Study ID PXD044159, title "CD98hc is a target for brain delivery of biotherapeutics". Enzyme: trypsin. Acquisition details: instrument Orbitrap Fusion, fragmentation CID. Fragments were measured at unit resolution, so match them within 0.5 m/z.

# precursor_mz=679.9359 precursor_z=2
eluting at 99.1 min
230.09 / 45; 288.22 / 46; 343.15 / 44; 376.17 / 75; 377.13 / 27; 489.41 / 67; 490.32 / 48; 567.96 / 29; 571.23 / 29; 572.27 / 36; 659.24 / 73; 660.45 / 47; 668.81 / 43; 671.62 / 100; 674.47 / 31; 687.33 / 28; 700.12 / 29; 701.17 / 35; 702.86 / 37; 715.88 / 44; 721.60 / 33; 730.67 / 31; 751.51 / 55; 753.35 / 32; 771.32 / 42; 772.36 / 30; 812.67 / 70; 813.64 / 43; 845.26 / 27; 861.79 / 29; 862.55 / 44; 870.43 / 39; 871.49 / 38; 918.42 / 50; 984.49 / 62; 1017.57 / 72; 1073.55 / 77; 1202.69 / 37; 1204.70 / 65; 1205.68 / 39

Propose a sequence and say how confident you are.
#1 (+229.16)-IVEEAVLK(+229.16) 95%

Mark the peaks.
376.17 y1
659.24 y4
489.41 y2
343.15 b1
771.32 b5
870.43 b6
753.35 b5-H2O
700.12 b4
571.23 b3
377.13 y1 13C

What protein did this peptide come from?
Phosphatidylinositol 4-kinase alpha (PI4KA, P42356), residues 339 to 346; number of other genes with the same peptide: 1.

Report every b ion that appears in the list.
b1, b3, b4, b5 and b6.

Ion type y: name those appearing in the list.
y1, y2 and y4.

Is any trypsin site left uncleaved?
No missed cleavages.